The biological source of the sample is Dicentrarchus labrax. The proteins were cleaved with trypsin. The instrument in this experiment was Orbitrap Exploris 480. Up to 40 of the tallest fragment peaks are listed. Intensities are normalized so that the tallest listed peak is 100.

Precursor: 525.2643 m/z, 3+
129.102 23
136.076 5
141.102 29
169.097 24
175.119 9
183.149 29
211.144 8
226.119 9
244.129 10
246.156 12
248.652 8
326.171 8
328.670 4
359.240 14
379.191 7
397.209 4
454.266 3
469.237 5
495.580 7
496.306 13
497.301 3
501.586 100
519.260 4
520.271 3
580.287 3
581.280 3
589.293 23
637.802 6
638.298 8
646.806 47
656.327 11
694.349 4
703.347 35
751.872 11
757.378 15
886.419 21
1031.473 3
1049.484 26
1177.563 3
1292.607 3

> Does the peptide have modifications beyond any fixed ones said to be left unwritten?
Yes. Present: carbamidomethylation on C9.

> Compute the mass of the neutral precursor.
It comes to 1572.771 Da, via (m/z − 1.00728) × 3.

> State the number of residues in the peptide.
Residue count: 13.

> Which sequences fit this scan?
APIDKYETC(cam)HLAR (near certain)

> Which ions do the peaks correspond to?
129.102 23 none
136.076 5 immonium Y
141.102 29 a2
169.097 24 b2
175.119 9 y1
183.149 29 internal PI-CO
211.144 8 internal PI
226.119 9 none
244.129 10 internal DK
246.156 12 y2
248.652 8 y4 2+
326.171 8 internal PID
328.670 4 y5 2+
359.240 14 y3
379.191 7 y6 2+
397.209 4 b4
454.266 3 internal PIDK
469.237 5 y11 3+
495.580 7 none
496.306 13 none
497.301 3 none
501.586 100 y12 3+
519.260 4 precursor-H2O 3+
520.271 3 none
580.287 3 y9-H2O 2+
581.280 3 none
589.293 23 y9 2+
637.802 6 y10-H2O 2+
638.298 8 y10-NH3 2+
646.806 47 y10 2+
656.327 11 y5
694.349 4 y11-H2O 2+
703.347 35 y11 2+
751.872 11 y12 2+
757.378 15 y6
886.419 21 y7
1031.473 3 y8-H2O
1049.484 26 y8
1177.563 3 y9
1292.607 3 y10